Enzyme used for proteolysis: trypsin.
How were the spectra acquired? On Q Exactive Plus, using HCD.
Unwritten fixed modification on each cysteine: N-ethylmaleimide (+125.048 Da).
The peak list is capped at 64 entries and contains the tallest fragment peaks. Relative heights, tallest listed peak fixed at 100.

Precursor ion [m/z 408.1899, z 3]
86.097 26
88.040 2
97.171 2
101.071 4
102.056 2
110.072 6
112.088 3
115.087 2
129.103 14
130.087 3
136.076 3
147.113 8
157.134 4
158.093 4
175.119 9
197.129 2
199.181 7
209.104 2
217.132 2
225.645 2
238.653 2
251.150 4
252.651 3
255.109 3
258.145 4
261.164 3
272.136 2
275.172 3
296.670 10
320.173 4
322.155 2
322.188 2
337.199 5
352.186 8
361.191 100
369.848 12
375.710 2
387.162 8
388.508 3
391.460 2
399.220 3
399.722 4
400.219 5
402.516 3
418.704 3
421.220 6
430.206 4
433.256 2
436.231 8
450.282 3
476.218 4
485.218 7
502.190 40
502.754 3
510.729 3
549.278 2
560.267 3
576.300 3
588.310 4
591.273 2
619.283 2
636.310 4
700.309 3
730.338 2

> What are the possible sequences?
1. DRDDERGGFR, probability 99%

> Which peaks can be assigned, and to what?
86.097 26 unknown
88.040 2 a1
97.171 2 unknown
101.071 4 unknown
102.056 2 immonium E
110.072 6 unknown
112.088 3 immonium R-NH3
115.087 2 unknown
129.103 14 unknown
130.087 3 unknown
136.076 3 unknown
147.113 8 unknown
157.134 4 unknown
158.093 4 y1-NH3
175.119 9 y1
197.129 2 unknown
199.181 7 unknown
209.104 2 unknown
217.132 2 unknown
225.645 2 unknown
238.653 2 unknown
251.150 4 unknown
252.651 3 unknown
255.109 3 b2-NH3
258.145 4 unknown
261.164 3 unknown
272.136 2 b2
275.172 3 unknown
296.670 10 y5++
320.173 4 unknown
322.155 2 unknown
322.188 2 y2
337.199 5 unknown
352.186 8 y6-H2O++
361.191 100 y6++
369.848 12 y9+++
375.710 2 unknown
387.162 8 b3
388.508 3 unknown
391.460 2 unknown
399.220 3 unknown
399.722 4 unknown
400.219 5 unknown
402.516 3 precursor-NH3+++
418.704 3 y7++
421.220 6 unknown
430.206 4 unknown
433.256 2 unknown
436.231 8 y4
450.282 3 unknown
476.218 4 y8++
485.218 7 unknown
502.190 40 b4
502.754 3 unknown
510.729 3 unknown
549.278 2 unknown
560.267 3 unknown
576.300 3 unknown
588.310 4 unknown
591.273 2 unknown
619.283 2 unknown
636.310 4 unknown
700.309 3 unknown
730.338 2 unknown